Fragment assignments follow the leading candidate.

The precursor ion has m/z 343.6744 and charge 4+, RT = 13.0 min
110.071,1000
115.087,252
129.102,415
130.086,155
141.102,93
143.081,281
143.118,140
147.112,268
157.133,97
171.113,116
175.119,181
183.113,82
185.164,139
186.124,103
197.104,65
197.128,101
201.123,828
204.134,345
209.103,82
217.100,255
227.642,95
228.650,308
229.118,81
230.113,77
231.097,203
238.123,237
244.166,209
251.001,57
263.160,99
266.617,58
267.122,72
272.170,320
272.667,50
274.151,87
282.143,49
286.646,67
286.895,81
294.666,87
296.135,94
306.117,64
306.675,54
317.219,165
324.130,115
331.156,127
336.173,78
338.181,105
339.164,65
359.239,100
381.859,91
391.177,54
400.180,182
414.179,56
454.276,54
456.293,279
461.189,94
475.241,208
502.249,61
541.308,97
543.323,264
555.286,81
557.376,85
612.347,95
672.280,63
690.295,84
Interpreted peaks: 110.071 imm. H; 129.102 y1-H2O; 130.086 y1-NH3; 147.112 y1; 186.124 y2-H2O; 201.123 a2; 204.134 y2; 227.642 y4^2; 229.118 b2; 230.113 int AAS; 274.151 y8^3; 286.646 y11^4; 286.895 y11^4 M+1; 296.135 int ASH; 306.675 y6^2; 317.219 y3; 324.130 int HAD; 336.173 y10^3; 338.181 a3; 381.859 y11^3; 454.276 y4; 461.189 int HADH; 541.308 y5; 612.347 y6
Interpretation: DLHADHAASHIGK (confidence 99%)
Mods: none
Elemental formula: C58H90N20O19
Mass error: -0.4 ppm
Matched intensity: 46%
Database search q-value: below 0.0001
Protein match: NADH dehydrogenase (ubiquinone) complex I, assembly factor 6 (NDUFAF6, A7YVD7)
Protein positions: 197-209
Measured neutral mass: 1370.668 Da
Order not fixed by the main ion series: D1-L2, A4-D5, H6-A7

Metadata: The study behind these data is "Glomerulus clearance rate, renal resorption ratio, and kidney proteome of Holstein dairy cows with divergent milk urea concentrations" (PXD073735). Organism(s): Bos taurus. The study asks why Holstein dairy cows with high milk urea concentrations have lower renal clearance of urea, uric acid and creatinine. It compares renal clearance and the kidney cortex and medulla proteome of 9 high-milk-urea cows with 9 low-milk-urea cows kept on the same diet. Sample details: strain: German Holstein; material: kidney cortex and medulla; medium: total mixed ration, 15% crude protein. Peptides were produced with trypsin as the protease. These spectra were measured on Q Exactive HF.